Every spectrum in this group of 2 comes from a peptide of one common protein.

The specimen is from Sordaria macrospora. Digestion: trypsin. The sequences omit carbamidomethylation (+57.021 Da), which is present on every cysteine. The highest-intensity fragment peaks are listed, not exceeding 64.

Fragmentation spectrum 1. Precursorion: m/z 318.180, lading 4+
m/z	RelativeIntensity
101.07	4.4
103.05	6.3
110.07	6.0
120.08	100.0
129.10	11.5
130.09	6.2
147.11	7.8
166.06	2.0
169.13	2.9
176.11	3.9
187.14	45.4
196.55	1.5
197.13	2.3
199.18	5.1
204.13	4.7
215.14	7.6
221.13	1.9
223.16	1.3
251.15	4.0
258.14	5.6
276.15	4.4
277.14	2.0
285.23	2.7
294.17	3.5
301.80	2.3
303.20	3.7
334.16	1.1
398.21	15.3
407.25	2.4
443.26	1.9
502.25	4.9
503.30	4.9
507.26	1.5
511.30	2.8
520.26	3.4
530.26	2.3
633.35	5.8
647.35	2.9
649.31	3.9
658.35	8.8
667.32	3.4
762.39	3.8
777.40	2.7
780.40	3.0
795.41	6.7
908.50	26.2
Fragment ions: 147.11 = y1 +K | 276.15 = y2 +E | 502.25 = y4 +PE | 658.35 = y5 +R | 795.41 = y6 +H | 398.21 = y6++ | 908.50 = y7 +L | 511.30 = y8++ +L | 129.10 = y1-H2O | 130.09 = y1-NH3 | 258.14 = y2-H2O | 777.40 = y6-H2O | 221.13 = a2 | 187.14 = internal-TL-CO | 197.13 = internal-TL-H2O | 215.14 = internal-TL | 223.16 = internal-LH-CO | 251.15 = internal-LH | 294.17 = internal-HR | 407.25 = internal-LHR | 520.26 = internal-HRPE | 110.07 = H immonium | 120.08 = F immonium
Possible sequences:
1. FTLLHRPEEK (0.99)

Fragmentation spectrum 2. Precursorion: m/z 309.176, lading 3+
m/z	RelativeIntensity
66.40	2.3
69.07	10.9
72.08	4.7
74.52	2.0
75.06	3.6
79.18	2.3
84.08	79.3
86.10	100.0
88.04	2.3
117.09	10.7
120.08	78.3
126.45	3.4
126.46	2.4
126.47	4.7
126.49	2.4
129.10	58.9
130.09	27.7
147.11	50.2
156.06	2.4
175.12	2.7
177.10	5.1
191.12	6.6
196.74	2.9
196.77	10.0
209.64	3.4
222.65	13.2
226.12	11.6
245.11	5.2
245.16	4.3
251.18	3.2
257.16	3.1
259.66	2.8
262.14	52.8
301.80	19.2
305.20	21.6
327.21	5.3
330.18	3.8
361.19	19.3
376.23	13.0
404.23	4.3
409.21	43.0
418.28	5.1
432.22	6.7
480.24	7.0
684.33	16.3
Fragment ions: 147.11 = y1 +K | 262.14 = y2 +D | 409.21 = y3 +F | 480.24 = y4 +A | 684.33 = y6 +GF | 129.10 = y1-H2O | 130.09 = y1-NH3 | 245.11 = y2-NH3 | 404.23 = internal-KGFA | 84.08 = K-NH3 immonium | 86.10 = L/I immonium | 88.04 = D immonium | 120.08 = F immonium
Possible sequences:
1. IKGFAFDK (0.99)

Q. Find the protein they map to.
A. Piwi domain-containing protein (SMACR_08605, A0A8S8ZP79).

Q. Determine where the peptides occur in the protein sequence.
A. FTLLHRPEEK (301-310), IKGFAFDK (315-322).

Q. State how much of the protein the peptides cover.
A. Coverage = 18/930 residues = 2%.